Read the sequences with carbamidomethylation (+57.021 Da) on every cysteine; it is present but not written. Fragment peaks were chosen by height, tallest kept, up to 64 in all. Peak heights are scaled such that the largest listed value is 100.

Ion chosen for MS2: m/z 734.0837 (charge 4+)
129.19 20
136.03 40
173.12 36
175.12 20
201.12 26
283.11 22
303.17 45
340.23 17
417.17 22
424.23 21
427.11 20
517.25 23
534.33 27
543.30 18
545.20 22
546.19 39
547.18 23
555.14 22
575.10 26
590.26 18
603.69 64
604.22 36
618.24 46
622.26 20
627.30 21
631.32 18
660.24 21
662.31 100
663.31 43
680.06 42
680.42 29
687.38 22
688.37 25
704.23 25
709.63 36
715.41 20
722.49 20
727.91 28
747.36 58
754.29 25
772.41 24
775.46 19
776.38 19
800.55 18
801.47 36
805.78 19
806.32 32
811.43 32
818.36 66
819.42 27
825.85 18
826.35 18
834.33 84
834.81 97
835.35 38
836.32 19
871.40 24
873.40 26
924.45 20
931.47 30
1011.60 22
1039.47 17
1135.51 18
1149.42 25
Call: (pyro)-QITFHDNHDDIYQGMFGIAEAEDKR (0.99)
PTMs: cyclisation to pyroglutamate on the N-terminus; Formula: C128H185N35O43S; Calculated monoisotopic mass: 2932.3086 Da; Error: -1.0 ppm; Cleavages seen: 13 of 24; Protein match: Rho termination factor-like (Tery_0018, Q11AD2); Position in protein: 234-258; Taxon: Trichodesmium erythraeum
Fragment assignments:
m/z 175.12: y1+
m/z 303.17: y2+
m/z 618.24: y5+
m/z 747.36: y6+
m/z 818.36: y7+
m/z 931.47: y8+
m/z 1135.51: y10+
m/z 662.31: y12++
m/z 775.46: y20+++
m/z 546.19: b9++
m/z 603.69: b10++
m/z 660.24: b11++
m/z 806.32: b13++
m/z 834.81: b14++
m/z 1149.42: b20-H2O++
m/z 136.03: imm(Y)
m/z 819.42: y7+ isotope

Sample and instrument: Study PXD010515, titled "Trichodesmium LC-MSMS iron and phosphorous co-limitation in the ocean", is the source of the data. Species of origin: Trichodesmium erythraeum IMS101. Conditions of this sample: strain: IMS101. Peptides were produced with trypsin as the protease. Data were collected on Orbitrap Fusion. Fragment masses are of low resolution, good to about 0.5 m/z.